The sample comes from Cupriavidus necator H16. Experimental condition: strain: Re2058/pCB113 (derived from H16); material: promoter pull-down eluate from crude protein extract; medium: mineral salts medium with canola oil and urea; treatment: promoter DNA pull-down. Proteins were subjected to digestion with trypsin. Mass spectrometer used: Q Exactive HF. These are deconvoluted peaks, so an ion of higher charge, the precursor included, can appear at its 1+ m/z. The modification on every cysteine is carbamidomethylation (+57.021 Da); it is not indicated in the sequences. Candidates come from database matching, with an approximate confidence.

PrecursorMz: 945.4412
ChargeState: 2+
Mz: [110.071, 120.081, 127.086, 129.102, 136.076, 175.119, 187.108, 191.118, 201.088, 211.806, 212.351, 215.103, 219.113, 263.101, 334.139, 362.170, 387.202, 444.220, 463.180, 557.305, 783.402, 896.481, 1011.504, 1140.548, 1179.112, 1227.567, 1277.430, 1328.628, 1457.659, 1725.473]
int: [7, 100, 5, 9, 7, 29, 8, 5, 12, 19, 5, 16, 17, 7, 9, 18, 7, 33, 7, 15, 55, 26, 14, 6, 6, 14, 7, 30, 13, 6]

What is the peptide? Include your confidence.
VDFAETSEDLPEIGPDR - 99%

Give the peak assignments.
175.119 [y1] | 387.202 [y3] | 444.220 [y4] | 557.305 [y5] | 783.402 [y7] | 896.481 [y8] | 1011.504 [y9] | 1140.548 [y10] | 1227.567 [y11] | 1328.628 [y12] | 1457.659 [y13] | 215.103 [b2] | 362.170 [b3] | 187.108 [a2] | 191.118 [int. FA-CO] | 201.088 [int. AE] | 219.113 [int. FA] | 263.101 [int. DF] | 334.139 [int. DFA] | 463.180 [int. DFAE] | 120.081 [imm. F]

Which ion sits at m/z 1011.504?
What appears at m/z 1011.504 is y9, namely the last 9 residues (DLPEIGPDR), charge 1+.

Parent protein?
Glycoside-hydrolase family GH114 TIM-barrel domain-containing protein (H16_B2204, Q0JZ38), residues 332 to 348; number of other genes with the same peptide: 1.

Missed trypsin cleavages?
It has none.